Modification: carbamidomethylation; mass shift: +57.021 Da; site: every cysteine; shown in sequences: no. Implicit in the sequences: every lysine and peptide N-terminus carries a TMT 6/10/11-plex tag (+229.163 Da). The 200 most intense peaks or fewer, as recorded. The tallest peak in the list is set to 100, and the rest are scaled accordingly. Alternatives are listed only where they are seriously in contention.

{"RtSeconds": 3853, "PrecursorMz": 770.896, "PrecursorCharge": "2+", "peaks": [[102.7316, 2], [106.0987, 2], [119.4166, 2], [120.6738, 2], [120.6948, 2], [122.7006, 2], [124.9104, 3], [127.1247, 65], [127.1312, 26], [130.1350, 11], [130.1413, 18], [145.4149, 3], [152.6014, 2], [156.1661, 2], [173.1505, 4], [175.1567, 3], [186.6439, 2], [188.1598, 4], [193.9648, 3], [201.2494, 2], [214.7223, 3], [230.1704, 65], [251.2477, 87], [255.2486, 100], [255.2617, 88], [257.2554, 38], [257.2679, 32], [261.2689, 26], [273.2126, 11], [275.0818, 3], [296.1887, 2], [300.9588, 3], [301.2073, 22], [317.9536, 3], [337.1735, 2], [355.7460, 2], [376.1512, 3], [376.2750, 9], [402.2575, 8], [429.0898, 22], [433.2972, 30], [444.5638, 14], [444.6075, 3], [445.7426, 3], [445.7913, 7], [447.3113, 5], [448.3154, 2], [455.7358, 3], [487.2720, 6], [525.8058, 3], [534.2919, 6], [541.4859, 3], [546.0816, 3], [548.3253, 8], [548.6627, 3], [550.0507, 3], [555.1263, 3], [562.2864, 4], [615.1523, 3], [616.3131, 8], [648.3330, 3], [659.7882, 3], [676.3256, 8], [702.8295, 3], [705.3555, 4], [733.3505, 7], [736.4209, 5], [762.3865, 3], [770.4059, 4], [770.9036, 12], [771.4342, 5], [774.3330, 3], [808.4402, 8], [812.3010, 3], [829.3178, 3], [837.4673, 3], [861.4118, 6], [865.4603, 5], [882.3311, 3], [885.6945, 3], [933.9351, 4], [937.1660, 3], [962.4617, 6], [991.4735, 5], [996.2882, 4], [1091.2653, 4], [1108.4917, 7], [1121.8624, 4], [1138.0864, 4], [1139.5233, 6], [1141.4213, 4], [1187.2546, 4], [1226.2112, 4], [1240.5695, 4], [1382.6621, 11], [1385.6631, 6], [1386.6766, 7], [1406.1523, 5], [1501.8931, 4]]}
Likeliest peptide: ATCNGPYDGK (confidence 99%)
Modified residues: only the fixed ones
Calculated monoisotopic mass: 1539.7757 Da
Matched intensity: 33%
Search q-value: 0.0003
Protein: Glyoxalase domain-containing protein 4 (A0A3Q2G1X4)
Residues whose order the peaks leave open: P6-Y7
Peaks accounted for: 127.1247 tag reporter | 127.1312 tag reporter | 130.1350 tag reporter | 130.1413 tag reporter | 230.1704 intact tag | 273.2126 a1 | 301.2073 b1 | 376.2750 y1 | 402.2575 b2 | 433.2972 y2 | 534.2919 a3 | 548.3253 y3 | 562.2864 b3 | 648.3330 a4 | 676.3256 b4 | 705.3555 a5 | 733.3505 b5 | 762.3865 parent-NH3^2 | 808.4402 y5 | 865.4603 y6 | 1108.4917 b8 | 1139.5233 y8

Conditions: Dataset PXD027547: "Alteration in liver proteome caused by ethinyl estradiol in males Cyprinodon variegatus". Taxonomy: Cyprinodon variegatus. Recorded for this sample: run type: fraction series; material: liver; sex: male; TMT mix: 5 ethinyl estradiol 100 ng/L pools and 5 solvent control (DMSO) pools; time: 7 days exposure. The enzyme used for digestion was trypsin. Instrument | LTQ Orbitrap Elite.